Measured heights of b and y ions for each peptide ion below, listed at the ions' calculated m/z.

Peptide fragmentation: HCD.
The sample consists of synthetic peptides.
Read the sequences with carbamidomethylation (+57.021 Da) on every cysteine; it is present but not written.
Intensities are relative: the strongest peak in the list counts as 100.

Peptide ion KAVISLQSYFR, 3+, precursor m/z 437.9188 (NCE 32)
175.119:19.6 <y1>
200.139:2.0 <b2>
243.129:1.7 <y3^2+>
286.645:0.7 <y4^2+>
299.208:9.1 <b3>
322.187:24.6 <y2>
412.292:16.4 <b4>
485.251:23.2 <y3>
499.324:47.7 <b5>
572.283:100.0 <y4>
612.408:17.8 <b6>
700.341:34.6 <y5>
740.466:1.8 <b7>
813.425:1.5 <y6>
827.499:0.3 <b8>
900.457:1.1 <y7>

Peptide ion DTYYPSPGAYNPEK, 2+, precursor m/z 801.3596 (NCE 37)
147.113:9.6 <y1>
217.082:41.7 <b2>
276.155:7.9 <y2>
373.208:66.1 <y3>
380.145:14.5 <b3>
438.217:30.0 <y8^2+>
487.251:35.2 <y4>
650.314:18.9 <y5>
721.352:8.6 <y6>
778.373:22.2 <y7>
875.426:100.0 <y8>
962.458:24.6 <y9>
1059.510:71.4 <y10>
1222.574:2.9 <y11>

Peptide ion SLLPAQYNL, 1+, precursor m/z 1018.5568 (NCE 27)
201.123:3.5 <b2>
537.267:6.3 <y4>
610.356:5.2 <b6>
705.357:100.0 <y6>
773.419:12.7 <b7>
818.441:15.0 <y7>
887.462:16.3 <b8>